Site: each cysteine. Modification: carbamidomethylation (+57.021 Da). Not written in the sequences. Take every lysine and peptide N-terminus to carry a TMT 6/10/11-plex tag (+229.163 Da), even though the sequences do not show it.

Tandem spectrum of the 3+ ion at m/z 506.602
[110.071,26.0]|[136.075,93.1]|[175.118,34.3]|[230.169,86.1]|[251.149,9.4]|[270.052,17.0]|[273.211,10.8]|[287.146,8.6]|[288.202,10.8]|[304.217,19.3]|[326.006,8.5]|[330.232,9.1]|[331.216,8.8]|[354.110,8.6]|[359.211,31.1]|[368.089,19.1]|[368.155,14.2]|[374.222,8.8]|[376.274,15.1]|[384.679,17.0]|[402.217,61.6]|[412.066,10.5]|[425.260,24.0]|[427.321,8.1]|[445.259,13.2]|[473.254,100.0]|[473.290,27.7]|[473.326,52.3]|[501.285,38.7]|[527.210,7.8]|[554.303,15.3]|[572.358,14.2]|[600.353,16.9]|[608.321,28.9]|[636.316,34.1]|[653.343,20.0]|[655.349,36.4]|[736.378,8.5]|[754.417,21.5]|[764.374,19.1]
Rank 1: ENYQVTEHLR
Assignment confidence: high, 99%
Modified residues: only the fixed ones
Formula: C63[13C]4H105N18[15N]O21
Calculated mass: 1516.7837 Da
Share of listed intensity explained: 61%
Bond coverage: 9 of 9
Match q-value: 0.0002
Protein's organism: Chlamydomonas reinhardtii
Measured neutral mass: 1516.784 Da
Residues whose order the peaks leave open: none
What each peak is:
[110.071,26.0] imm(H)|[136.075,93.1] imm(Y)|[175.118,34.3] y_1|[230.169,86.1] whole tag|[251.149,9.4] internal-HL|[270.052,17.0] ?|[273.211,10.8] ?|[287.146,8.6] ?|[288.202,10.8] y_2|[304.217,19.3] ?|[326.006,8.5] ?|[330.232,9.1] ?|[331.216,8.8] a_1|[354.110,8.6] ?|[359.211,31.1] b_1|[368.089,19.1] ?|[368.155,14.2] internal-TEH|[374.222,8.8] ?|[376.274,15.1] ?|[384.679,17.0] ?|[402.217,61.6] ?|[412.066,10.5] ?|[425.260,24.0] y_3|[427.321,8.1] ?|[445.259,13.2] a_2|[473.254,100.0] b_2|[473.290,27.7] ?|[473.326,52.3] ?|[501.285,38.7] ?|[527.210,7.8] ?|[554.303,15.3] y_4|[572.358,14.2] ?|[600.353,16.9] ?|[608.321,28.9] a_3|[636.316,34.1] b_3|[653.343,20.0] ?|[655.349,36.4] y_5|[736.378,8.5] a_4|[754.417,21.5] y_6|[764.374,19.1] b_4

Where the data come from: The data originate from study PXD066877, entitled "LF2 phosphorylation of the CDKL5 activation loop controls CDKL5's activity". Species: Chlamydomonas reinhardtii. Recorded for this sample: method: TMT 6-plex, Q Exactive Plus. Digest: trypsin. The fragmentation method was HCD.